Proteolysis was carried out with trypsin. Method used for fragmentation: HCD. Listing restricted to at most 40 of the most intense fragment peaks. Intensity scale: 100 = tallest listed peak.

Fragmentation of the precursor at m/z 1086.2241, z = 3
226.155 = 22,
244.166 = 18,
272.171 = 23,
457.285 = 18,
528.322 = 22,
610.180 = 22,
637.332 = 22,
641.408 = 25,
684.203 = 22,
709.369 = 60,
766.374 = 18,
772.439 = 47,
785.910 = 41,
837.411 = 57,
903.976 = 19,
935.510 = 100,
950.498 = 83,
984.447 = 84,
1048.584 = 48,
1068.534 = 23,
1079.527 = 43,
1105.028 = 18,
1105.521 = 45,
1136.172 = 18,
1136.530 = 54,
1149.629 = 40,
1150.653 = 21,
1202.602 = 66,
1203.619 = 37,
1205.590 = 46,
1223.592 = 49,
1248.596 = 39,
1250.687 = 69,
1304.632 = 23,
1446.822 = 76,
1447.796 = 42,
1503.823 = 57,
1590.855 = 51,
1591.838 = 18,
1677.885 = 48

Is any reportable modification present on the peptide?
Modifications to report: none.

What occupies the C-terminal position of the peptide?
That is arginine (R).

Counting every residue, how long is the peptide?
It has 31 residues.

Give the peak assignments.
[(226.155, "internal KP"), (244.166, "a3"), (272.171, "y2"), (457.285, "y4"), (528.322, "y5"), (637.332, "b6"), (641.408, "y6"), (766.374, "b7"), (772.439, "y7"), (837.411, "b8"), (903.976, "y17^2"), (935.510, "y8"), (950.498, "b9"), (1048.584, "y9"), (1079.527, "b10"), (1105.028, "b22^2"), (1105.521, "b22^2 13C"), (1149.629, "y10"), (1205.590, "b12-H2O"), (1223.592, "b12"), (1250.687, "y11"), (1304.632, "b13-H2O"), (1446.822, "y13"), (1503.823, "y14"), (1590.855, "y15"), (1677.885, "y16")]

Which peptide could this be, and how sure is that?
TVAEHVEAIEGSVQESSGPVTTIYMLAGKPR - 0.99

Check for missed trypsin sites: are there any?
No, none.

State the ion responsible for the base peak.
The ion y8 gives the peak at m/z 935.510; it corresponds to the last 8 residues (YMLAGKPR), charge 1+.

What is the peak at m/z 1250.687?
Ion: y11. m/z: 1250.687. Corresponds to the last 11 residues (TTIYMLAGKPR), charge 1+.